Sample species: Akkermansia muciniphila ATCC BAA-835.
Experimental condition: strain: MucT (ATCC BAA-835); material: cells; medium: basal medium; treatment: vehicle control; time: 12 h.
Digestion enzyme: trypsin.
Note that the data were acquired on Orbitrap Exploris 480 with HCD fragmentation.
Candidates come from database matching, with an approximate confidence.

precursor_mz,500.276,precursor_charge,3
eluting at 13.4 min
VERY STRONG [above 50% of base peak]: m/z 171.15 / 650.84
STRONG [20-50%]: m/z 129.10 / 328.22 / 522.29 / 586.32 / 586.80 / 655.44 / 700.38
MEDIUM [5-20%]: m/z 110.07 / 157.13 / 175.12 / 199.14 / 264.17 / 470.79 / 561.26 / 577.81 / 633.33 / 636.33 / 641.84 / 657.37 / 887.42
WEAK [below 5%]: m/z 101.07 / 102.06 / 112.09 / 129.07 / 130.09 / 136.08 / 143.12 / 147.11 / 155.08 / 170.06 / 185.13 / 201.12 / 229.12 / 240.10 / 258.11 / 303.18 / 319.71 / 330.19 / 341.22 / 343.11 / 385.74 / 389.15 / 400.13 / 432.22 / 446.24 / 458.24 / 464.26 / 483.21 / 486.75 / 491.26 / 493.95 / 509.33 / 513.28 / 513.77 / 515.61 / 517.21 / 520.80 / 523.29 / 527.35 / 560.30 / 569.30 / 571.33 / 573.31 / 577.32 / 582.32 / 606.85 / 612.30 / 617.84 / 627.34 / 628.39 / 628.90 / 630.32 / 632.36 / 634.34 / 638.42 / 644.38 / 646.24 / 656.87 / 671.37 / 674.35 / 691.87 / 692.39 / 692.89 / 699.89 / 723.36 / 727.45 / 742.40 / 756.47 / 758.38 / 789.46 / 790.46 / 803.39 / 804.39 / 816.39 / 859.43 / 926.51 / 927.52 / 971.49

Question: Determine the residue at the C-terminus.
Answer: Residue: lysine (K).

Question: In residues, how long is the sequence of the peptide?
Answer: Number of residues: 13.

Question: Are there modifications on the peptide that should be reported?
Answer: No reportable modification.

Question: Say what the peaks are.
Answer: {"y_11++": 650.84, "a_2": 171.15, "y_5++": 328.22, "y_12++": 700.38, "y_9++": 522.29, "y_10++": 586.32, "y_1-H2O": 129.10, "y_5": 655.44, "b_2": 199.14, "y_11-H2O++": 641.84, "y_10-NH3++": 577.81, "y_8++": 470.79, "y_1": 147.11, "int EQ-H2O": 240.10, "y_5-NH3": 638.42, "Imm-E": 102.06, "y_10-H2O++": 577.32, "int EQ": 258.11, "int VE": 229.12, "y_1-NH3": 130.09, "y_5-NH3++": 319.71, "int PVRR": 509.33, "y_6++": 385.74, "int VE-CO": 201.12, "Imm-Q": 101.07, "y_12-NH3++": 691.87, "int CGLD": 389.15, "Imm-R-NH3": 112.09}

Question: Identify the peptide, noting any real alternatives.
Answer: VVEQCGLDPVRRK
Conf.: firm
Other possibilities: none

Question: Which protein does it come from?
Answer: ABC transporter related (Amuc_0003, B2UL61), residues 116 to 128.